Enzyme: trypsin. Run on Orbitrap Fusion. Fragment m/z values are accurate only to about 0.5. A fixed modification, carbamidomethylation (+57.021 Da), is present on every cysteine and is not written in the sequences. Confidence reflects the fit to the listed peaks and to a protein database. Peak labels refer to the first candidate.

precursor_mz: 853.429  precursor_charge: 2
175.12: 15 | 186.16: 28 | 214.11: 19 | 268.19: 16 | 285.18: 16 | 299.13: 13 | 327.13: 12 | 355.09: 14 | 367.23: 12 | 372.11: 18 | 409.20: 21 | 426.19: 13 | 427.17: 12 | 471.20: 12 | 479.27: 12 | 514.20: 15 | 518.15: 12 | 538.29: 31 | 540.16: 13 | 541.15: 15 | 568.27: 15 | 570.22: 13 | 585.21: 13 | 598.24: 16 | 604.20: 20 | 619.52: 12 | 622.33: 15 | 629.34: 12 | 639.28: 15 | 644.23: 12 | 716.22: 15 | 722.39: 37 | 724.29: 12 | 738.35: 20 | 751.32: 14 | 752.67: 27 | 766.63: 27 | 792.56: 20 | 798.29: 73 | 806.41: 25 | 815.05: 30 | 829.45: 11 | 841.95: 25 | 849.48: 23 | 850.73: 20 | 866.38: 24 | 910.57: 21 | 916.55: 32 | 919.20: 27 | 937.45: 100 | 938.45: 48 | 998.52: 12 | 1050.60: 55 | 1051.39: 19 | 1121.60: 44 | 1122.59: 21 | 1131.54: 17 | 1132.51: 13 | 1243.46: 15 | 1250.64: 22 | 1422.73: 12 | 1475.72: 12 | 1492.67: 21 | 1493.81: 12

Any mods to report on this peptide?
None.

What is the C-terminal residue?
The residue is arginine (R).

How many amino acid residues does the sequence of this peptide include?
It has 16 residues.

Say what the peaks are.
y1+ +R 175.12, y3+ +YA 409.20, y4+ +E 538.29, y6+ +SI 738.35, y7+ +Q 866.38, y8+ +A 937.45, y9+ +I 1050.60, y10+ +A 1121.60, y11+ +E 1250.64, y14+ +AGN 1492.67, b2+ +NV 214.11, b3+ +A 285.18, b6+ +GNE 585.21, y7-NH3+ 849.48, y14-NH3+ 1475.72, b3-NH3+ 268.19, b6-NH3+ 568.27, b7-NH3+ 639.28, b8-H2O+ 751.32, a2+ 186.16, y8+ isotope 938.45, y10+ isotope 1122.59, y14+ isotope 1493.81

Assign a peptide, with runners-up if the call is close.
NVAGNEAIAQSIEYAR (0.99)

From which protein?
Type II secretion system protein (Tery_1745, Q114R9), residues 270 to 285.

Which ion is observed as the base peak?
m/z 937.45 represents y8+, namely the last 8 residues (AQSIEYAR), charge 1+.

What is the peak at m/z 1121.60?
m/z 1121.60 is labelled y10+, which refers to the last 10 residues (AIAQSIEYAR), charge 1+.